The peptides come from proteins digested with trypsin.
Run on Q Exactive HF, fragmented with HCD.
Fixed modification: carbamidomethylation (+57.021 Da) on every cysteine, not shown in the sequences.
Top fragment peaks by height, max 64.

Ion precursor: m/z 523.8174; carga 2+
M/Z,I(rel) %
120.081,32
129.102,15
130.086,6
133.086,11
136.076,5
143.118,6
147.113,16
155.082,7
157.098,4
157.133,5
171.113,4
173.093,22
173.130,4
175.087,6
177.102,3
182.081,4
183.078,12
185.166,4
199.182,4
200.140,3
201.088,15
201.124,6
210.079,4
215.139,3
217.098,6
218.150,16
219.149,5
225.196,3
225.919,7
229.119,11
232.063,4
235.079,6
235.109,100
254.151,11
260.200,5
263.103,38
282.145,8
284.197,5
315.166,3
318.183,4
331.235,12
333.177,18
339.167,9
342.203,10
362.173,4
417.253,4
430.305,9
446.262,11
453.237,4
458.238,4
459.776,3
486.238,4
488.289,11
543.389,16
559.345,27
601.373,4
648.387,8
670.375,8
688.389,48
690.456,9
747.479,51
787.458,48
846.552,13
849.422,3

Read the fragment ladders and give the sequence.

The precursor has m/z 523.8174 and charge 2+, which gives a neutral mass of 1045.620 Da.

y ladder (C-terminus first), start = water + proton (19.018):
y1 147.113: +128.095 = K
y2 260.200: +113.087 = L/I
y3 331.235: +71.035 = A
y4 430.305: +99.070 = V
y5 543.389: +113.084 = L/I
y6 690.456: +147.067 = F
y7 747.479: +57.023 = G
y8 846.552: +99.073 = V
Remaining mass between the last y ion and MH+: 200.08 = tentatively A + E, order unknown

That gives <200.08>VGFLVALK; these steps do not settle the rest. Mass does not tell L from I, so L stands for either.

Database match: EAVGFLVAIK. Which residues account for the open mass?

200.08 Da is EA, whose residues add up to 200.080.
Its calculated mass is 1045.617 Da, and the precursor gives 1045.620.

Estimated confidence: very high
Annotation: 147.113 [y1], 260.200 [y2], 331.235 [y3], 430.305 [y4], 543.389 [y5], 690.456 [y6], 747.479 [y7], 846.552 [y8], 201.088 [b2], 129.102 [y1-H2O], 130.086 [y1-NH3], 183.078 [b2-H2O], 282.145 [b3-H2O], 339.167 [b4-H2O], 486.238 [b5-H2O], 173.093 [a2], 284.197 [internal LVA], 318.183 [internal GFL], 417.253 [internal VGFL], 120.081 [imm(F)]